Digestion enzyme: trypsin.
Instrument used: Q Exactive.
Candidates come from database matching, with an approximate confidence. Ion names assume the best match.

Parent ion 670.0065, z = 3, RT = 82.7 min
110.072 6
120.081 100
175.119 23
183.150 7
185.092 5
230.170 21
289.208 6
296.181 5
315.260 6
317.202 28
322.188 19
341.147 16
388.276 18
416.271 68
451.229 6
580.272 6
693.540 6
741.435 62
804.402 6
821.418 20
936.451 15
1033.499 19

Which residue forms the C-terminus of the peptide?
Residue: arginine (R).

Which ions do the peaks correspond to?
- y1, 175.119
- y2, 322.188
- y3, 451.229
- y4, 580.272
- y6, 821.418
- y7, 936.451
- y8, 1033.499
- b1, 317.202
- b2, 416.271
- b5, 741.435
- a1, 289.208
- a2, 388.276
- internal SP, 185.092
- internal PDQ, 341.147
- imm F, 120.081
- cleaved tag, 230.170

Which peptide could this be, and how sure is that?
(tmt)-SVPLDFSPDQIEEFR, probability 0.99